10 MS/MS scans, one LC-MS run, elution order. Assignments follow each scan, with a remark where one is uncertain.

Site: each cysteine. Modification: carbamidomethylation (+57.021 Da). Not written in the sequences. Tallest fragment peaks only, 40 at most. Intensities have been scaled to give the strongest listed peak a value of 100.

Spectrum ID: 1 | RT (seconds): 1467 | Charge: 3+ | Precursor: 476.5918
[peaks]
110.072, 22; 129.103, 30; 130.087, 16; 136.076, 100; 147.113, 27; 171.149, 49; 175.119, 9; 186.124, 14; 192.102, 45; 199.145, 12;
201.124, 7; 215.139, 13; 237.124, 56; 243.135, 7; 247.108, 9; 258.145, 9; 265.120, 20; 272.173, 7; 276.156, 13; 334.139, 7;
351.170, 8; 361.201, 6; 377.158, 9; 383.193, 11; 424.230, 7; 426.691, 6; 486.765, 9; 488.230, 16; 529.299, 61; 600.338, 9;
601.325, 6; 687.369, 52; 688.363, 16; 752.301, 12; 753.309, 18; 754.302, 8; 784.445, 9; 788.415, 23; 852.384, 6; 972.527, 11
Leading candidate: IENVSTGVNNKPR (prob. 90%)
Ion assignments:
175.12,y1
215.14,a2
243.14,b2
272.17,y2
486.77,y9^2
784.45,y7
972.53,y9
Probably mixed in: YTSAPGVEK/2 at m/z 476.24, with y1 147.11, b2 265.12, y2 276.16, y5 529.30, y6 600.34, y7 687.37, y8 788.42

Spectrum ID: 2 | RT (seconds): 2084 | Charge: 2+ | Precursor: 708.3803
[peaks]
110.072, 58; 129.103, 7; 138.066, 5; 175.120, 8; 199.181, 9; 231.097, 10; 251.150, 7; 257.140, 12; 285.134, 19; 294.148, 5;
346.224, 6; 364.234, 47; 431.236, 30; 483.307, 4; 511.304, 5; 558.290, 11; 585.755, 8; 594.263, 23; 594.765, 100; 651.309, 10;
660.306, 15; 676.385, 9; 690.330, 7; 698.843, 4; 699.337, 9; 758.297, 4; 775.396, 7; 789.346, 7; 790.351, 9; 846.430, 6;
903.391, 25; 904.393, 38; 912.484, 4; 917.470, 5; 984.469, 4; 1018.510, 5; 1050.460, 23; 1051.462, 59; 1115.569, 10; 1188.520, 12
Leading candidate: KEVEQIANPIM[+15.9949]K (prob. 60%)
Ion assignments:
129.10,y1-H2O
294.15,y2
676.39,parent-CH4SO^2
912.48,b8
Probably mixed in: LLHFNEGGDAGQR/2 at m/z 707.35, with y1 175.12, b3 364.23, y4 431.24, b4 511.30, y7 660.31, y8 789.35, y9 903.39, y10 1050.46

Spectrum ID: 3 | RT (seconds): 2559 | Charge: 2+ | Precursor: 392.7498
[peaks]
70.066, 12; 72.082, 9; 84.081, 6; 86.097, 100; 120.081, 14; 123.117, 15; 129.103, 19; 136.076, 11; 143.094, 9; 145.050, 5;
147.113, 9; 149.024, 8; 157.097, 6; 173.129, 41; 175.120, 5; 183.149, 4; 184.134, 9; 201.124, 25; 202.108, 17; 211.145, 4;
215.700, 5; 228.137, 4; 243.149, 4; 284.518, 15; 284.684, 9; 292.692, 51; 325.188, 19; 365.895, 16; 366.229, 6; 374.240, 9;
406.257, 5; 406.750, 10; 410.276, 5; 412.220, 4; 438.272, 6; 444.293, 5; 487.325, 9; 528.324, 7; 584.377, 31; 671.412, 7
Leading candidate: ISPLNIK (prob. 99%)
Ion assignments:
70.07,imm(P)
84.08,imm(K-NH3)
86.10,imm(L/I)
129.10,y1-H2O
147.11,y1
173.13,a2
183.15,PL-CO internal
201.12,b2
211.15,PL internal
228.14,LN internal
292.69,y5^2
325.19,PLN internal
374.24,y3
412.22,SPLN internal
438.27,PLNI internal
487.33,y4
584.38,y5
671.41,y6

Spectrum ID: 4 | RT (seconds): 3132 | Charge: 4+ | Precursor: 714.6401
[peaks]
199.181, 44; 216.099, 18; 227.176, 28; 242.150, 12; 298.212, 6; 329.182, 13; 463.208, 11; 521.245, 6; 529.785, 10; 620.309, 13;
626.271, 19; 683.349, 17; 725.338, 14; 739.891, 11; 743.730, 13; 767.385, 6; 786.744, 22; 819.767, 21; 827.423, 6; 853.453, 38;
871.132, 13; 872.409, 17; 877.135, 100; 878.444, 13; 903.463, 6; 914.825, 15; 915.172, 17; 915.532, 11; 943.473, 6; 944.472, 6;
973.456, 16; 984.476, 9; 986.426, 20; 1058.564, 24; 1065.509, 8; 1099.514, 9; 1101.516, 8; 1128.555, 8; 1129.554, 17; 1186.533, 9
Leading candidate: LLATVEGRPLPTELPQRPPPSSSGGGGGK (prob. 90%)
Ion assignments:
199.18,a2
227.18,b2
298.21,b3
683.35,y15^2
739.89,y16^2
743.73,y23^3
786.74,y24^3
819.77,y25^3
853.45,y26^3
877.14,y27^3
903.46,y19^2
914.83,y28^3
984.48,y12

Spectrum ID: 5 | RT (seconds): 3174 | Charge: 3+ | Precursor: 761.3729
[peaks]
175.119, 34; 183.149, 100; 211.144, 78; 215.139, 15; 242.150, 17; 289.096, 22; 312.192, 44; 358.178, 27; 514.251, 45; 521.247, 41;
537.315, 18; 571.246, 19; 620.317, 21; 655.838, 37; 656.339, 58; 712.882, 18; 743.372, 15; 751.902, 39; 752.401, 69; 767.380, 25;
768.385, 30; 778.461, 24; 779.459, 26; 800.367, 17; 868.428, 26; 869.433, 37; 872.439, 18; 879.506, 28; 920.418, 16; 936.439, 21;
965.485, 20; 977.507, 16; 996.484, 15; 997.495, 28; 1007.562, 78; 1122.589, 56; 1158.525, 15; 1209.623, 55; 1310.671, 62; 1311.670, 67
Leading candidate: RVPAVQQLICDDSGPAGCPNK (prob. 60%)
Ion assignments:
779.46,b7
800.37,y8

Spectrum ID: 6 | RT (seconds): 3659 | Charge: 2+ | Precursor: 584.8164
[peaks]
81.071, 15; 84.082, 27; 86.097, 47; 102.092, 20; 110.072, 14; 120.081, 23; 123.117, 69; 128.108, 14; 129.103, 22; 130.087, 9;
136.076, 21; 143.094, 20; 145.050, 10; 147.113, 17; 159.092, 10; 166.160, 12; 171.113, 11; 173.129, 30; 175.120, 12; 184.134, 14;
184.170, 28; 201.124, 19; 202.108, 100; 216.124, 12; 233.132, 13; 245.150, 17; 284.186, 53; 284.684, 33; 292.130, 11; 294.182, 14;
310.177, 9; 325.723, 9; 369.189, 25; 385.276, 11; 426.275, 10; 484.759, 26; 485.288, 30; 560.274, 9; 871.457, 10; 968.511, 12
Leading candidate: VTPTDFVVYK (prob. 90%)
Ion assignments:
84.08,imm(K-NH3)
120.08,imm(F)
129.10,y1-H2O
130.09,y1-NH3
136.08,imm(Y)
147.11,y1
173.13,a2
201.12,b2
310.18,y2
484.76,y8^2
560.27,PTDFV internal
871.46,y7
968.51,y8

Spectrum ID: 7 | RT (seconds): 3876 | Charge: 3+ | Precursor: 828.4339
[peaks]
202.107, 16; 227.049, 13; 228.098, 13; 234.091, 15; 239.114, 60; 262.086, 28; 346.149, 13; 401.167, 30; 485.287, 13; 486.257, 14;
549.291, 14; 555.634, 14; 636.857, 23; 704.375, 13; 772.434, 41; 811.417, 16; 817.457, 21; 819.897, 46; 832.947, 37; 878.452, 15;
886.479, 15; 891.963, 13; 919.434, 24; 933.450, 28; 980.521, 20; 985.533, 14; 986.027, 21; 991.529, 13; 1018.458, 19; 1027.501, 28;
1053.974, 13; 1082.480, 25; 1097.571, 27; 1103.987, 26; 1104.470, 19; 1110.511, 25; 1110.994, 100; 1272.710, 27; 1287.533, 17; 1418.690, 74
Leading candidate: IGDDIGIQGNLDPAILHGDHATIK (prob. 60%)
Ion assignments:
401.17,b4
636.86,y12^2
878.45,y8
891.96,b18-NH3^2
985.53,y19^2
986.03,y19^2+i
991.53,y9
1272.71,y12

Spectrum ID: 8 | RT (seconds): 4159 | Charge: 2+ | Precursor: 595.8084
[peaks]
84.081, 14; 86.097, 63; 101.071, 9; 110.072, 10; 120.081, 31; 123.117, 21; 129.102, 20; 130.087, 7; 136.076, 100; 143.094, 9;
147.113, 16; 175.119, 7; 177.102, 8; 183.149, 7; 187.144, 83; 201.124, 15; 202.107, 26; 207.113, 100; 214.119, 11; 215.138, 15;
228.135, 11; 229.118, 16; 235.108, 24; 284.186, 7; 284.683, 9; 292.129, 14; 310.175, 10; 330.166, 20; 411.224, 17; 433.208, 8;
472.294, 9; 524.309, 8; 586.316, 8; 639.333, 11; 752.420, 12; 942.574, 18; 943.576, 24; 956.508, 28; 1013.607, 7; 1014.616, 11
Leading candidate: AYGFIDITYK (prob. 99%)
Ion assignments:
84.08,imm(K-NH3)
86.10,imm(L/I)
120.08,imm(F)
129.10,y1-H2O
130.09,y1-NH3
136.08,imm(Y)
147.11,y1
187.14,IT-CO internal
201.12,ID-CO internal
207.11,a2
215.14,IT internal
229.12,ID internal
235.11,b2
292.13,b3
310.18,y2
330.17,DIT internal
411.22,y3
433.21,GFID internal
524.31,y4
639.33,y5
752.42,y6
956.51,y8

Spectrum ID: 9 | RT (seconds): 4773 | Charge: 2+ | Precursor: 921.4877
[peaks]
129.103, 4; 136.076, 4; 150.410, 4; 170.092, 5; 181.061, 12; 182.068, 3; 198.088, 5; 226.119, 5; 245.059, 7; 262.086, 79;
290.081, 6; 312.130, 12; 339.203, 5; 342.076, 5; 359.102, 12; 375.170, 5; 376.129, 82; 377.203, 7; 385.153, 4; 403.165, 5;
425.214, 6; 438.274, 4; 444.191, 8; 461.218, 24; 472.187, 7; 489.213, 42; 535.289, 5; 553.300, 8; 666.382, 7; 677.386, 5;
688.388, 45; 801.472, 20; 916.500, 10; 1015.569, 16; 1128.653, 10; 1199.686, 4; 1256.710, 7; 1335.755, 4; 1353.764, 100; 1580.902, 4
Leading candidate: NM[+15.9949]NLPGAIVDLPTLTEK (prob. 99%)
Ion assignments:
129.10,y1-H2O
198.09,b2-CH4SO
226.12,PGA internal
245.06,b2-NH3
262.09,b2
312.13,b3-CH4SO
339.20,LPGA internal
359.10,b3-NH3
375.17,M[+15.9949]NL internal
376.13,b3
377.20,y3
425.21,b4-CH4SO
438.27,PGAIV internal
461.22,a4
472.19,b4-NH3
489.21,b4
553.30,PGAIVD internal
677.39,y13^2
688.39,y6
801.47,y7
916.50,y8
1015.57,y9
1128.65,y10
1199.69,y11
1256.71,y12
1335.76,y13-H2O
1353.76,y13
1580.90,y15

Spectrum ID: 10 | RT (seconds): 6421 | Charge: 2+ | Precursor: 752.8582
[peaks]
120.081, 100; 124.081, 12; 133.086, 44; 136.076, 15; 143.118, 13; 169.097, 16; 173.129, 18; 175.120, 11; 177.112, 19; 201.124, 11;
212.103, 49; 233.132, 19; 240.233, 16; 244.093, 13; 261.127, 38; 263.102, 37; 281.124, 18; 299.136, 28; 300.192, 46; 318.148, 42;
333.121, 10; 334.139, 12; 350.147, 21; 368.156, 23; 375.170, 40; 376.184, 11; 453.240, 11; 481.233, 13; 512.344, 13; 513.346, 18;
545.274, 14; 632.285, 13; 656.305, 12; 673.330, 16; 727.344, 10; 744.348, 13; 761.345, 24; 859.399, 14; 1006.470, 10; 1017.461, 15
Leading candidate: LAGGM[+15.9949]AVENDLDQR (prob. 60%)
Ion assignments:
175.12,y1
632.29,y11^2
727.34,b8-H2O
744.35,parent-NH3^2
859.40,b9

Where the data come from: The sample under study is from Ectocarpus siliculosus. Sample conditions: strain: Ec32; material: histones from isolated nuclei; extract: acid-extracted histones, SDS-PAGE gel band, protease digest. The peptides result from digestion with trypsin. How were the spectra acquired? On Q Exactive HF-X, using HCD.